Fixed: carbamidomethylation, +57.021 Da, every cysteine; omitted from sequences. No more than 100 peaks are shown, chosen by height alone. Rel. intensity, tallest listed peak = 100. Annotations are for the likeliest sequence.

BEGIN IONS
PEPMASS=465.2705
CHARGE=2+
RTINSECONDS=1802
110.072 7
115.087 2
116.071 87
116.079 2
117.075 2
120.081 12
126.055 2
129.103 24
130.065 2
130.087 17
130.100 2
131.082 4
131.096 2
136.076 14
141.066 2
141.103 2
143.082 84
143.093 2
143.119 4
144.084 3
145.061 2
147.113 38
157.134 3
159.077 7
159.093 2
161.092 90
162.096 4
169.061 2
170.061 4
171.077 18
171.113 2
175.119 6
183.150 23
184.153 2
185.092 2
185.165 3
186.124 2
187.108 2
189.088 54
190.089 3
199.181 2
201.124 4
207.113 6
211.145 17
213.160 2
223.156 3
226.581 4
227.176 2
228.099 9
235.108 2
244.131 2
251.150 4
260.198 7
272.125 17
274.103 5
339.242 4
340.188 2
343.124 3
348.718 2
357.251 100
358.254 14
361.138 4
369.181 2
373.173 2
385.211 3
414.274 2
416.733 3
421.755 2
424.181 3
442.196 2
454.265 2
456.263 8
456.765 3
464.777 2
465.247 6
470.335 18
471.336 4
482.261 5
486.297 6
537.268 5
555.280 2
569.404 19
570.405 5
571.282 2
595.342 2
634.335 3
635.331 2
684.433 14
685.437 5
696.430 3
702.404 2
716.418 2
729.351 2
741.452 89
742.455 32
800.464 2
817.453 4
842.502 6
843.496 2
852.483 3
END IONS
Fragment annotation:
y1	147.11
y2	260.20
y3	357.25
y4	470.34
y5	569.40
y6	684.43
y7	741.45
y8	842.50
y8(2+)	421.76
b2	189.09
b4	361.14
y1-H2O	129.10
y1-NH3	130.09
y3-H2O	339.24
b2-H2O	171.08
b3-H2O	228.10
b4-H2O	343.12
b5-H2O	442.20
b6-H2O	555.28
a2	161.09
p-H2O(2+)	456.26
int. TG-CO	131.08
int. TG-H2O	141.07
int. TG	159.08
int. LP-CO	183.15
int. VL-CO	185.17
int. LP	211.15
int. VL	213.16
int. GDV	272.13
int. TGD	274.10
int. TGDV	373.17
int. GDVL	385.21
a2 isotope	162.10
int. LP-CO isotope	184.15
b2 isotope	190.09
y3 isotope	358.25
p-H2O(2+) isotope	456.77
y4 isotope	471.34
y5 isotope	570.41
y6 isotope	685.44
y7 isotope	742.46
Suggested sequence: STGDVLPIK (99%)
Modified residues: none; Elemental formula: C41H72N10O14; Calculated monoisotopic mass: 928.5229 Da; Matched intensity: 66%; Bond coverage: 8 of 8; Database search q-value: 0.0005; Measured neutral mass: 928.526 Da

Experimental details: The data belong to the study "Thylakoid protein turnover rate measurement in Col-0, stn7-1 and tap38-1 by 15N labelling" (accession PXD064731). In terms of species, the sample is from Arabidopsis thaliana. Recorded for this sample: strain: Col-0; genotype: wild type; treatment: 15N metabolic labelling. Enzyme: trypsin. The measurements used Orbitrap Exploris 240 as the mass spectrometer and HCD for fragmentation.